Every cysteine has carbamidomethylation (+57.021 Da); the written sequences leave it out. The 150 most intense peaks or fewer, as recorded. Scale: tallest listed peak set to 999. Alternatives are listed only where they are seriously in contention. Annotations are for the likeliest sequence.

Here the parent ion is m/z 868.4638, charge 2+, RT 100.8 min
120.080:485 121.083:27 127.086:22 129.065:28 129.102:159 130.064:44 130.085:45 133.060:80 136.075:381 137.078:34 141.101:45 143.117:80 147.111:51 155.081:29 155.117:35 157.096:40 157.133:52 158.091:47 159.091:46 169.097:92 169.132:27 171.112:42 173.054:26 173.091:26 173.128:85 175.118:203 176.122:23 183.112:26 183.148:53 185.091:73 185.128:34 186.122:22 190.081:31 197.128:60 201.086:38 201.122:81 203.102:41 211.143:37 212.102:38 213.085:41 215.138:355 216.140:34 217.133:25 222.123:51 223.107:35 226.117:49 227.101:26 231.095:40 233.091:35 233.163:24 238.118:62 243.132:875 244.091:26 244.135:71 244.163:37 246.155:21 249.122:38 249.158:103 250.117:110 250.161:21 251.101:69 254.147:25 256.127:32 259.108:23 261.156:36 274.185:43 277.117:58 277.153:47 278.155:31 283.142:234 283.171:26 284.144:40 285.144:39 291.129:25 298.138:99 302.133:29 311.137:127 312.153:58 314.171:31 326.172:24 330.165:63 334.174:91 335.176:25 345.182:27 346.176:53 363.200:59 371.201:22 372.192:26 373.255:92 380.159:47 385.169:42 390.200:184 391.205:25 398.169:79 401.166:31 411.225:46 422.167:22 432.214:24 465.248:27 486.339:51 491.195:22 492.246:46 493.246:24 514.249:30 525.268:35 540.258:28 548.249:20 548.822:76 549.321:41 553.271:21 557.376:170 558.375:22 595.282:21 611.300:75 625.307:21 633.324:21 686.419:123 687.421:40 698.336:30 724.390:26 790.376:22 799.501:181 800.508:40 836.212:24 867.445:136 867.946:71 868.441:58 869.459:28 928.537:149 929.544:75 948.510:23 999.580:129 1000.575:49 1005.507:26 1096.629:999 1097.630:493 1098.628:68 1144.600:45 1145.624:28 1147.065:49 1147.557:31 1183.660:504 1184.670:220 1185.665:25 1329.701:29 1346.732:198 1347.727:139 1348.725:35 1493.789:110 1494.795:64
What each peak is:
m/z 120.080: immonium F
m/z 121.083: immonium F isotope
m/z 136.075: immonium Y
m/z 137.078: immonium Y isotope
m/z 141.101: int(PA-CO)
m/z 157.096: int(SP-CO)
m/z 157.133: int(AI-CO)
m/z 158.091: y1-NH3
m/z 169.097: int(PA)
m/z 173.091: int(AE-CO)
m/z 175.118: y1
m/z 176.122: y1 isotope
m/z 185.091: int(SP)
m/z 185.128: int(AI)
m/z 201.086: int(AE)
m/z 215.138: a2
m/z 216.140: a2 isotope
m/z 223.107: int(YS-CO)
m/z 233.091: int(YS-H2O)
m/z 238.118: int(SPA-H2O)
m/z 243.132: b2
m/z 244.135: b2 isotope
m/z 249.122: int(EF-CO)
m/z 251.101: int(YS)
m/z 256.127: int(SPA)
m/z 259.108: int(EF-H2O)
m/z 274.185: y2
m/z 277.117: int(EF)
m/z 283.142: int(FY-CO)
m/z 284.144: int(FY-CO) isotope
m/z 298.138: int(PAE)
m/z 311.137: int(FY)
m/z 314.171: int(AEL)
m/z 372.192: b3-H2O
m/z 373.255: y3
m/z 380.159: int(FYS-H2O)
m/z 385.169: int(SPAE)
m/z 390.200: b3
m/z 391.205: b3 isotope
m/z 398.169: int(FYS)
m/z 411.225: int(PAEL)
m/z 486.339: y4
m/z 525.268: a4
m/z 548.822: y10 2+
m/z 549.321: y10 2+ isotope
m/z 553.271: b4
m/z 557.376: y5
m/z 558.375: y5 isotope
m/z 611.300: int(PAELEA)
m/z 686.419: y6
m/z 687.421: y6 isotope
m/z 790.376: b7-H2O
m/z 799.501: y7
m/z 800.508: y7 isotope
m/z 928.537: y8
m/z 929.544: y8 isotope
m/z 999.580: y9
m/z 1000.575: y9 isotope
m/z 1096.629: y10
m/z 1097.630: y10 isotope
m/z 1098.628: y10 2nd isotope
m/z 1183.660: y11
m/z 1184.670: y11 isotope
m/z 1185.665: y11 2nd isotope
m/z 1329.701: y12-NH3
m/z 1346.732: y12
m/z 1347.727: y12 isotope
m/z 1348.725: y12 2nd isotope
m/z 1493.789: y13
m/z 1494.795: y13 isotope
Leading candidate: LEFYSPAELEAIVVR
Estimated probability: 99%
Precursor error: -3.6 ppm; Matched intensity: 72%; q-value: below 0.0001; Protein's organism: Nitrospira moscoviensis; Observed mass: 1734.913 Da; Order not fixed by the main ion series: L1-E2

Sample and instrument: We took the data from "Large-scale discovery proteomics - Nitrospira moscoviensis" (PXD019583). Sample origin: Nitrospira moscoviensis. Sample conditions: run type: fraction series; strain: M-1; genome: NZ_CP011801.1; material: cells; medium: NOB mineral salts medium with nitrite; setting: membrane bioreactor, steady state; extract: soluble protein fraction, high pH reversed-phase fractionated; fraction: high pH fraction 6. The protease used was trypsin. Analysis was carried out on Q Exactive.